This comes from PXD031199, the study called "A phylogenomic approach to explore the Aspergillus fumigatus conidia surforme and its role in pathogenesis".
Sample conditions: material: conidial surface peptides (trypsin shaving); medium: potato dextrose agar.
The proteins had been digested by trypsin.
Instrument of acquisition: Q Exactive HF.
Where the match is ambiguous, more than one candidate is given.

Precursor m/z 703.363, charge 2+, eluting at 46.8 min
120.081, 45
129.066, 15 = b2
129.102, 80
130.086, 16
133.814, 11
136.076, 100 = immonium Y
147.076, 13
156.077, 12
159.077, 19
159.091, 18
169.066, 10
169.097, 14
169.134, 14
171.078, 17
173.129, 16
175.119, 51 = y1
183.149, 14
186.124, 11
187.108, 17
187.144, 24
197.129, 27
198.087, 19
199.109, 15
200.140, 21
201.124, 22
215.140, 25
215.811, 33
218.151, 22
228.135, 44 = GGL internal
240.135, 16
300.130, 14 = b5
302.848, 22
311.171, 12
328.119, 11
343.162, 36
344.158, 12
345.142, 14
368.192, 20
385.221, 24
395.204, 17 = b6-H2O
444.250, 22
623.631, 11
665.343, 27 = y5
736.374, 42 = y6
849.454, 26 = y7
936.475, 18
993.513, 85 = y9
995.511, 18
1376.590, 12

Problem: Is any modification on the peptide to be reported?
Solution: The answer is no.

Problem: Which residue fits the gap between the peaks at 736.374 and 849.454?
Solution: The distance between the peaks is 113.080, which fits the residue mass of leucine or isoleucine (L/I), 113.084.

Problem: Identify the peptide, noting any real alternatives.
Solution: GAGGGLGSLAQQYAR (99%)

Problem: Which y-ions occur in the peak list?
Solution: y1, y5, y6, y7 and y9.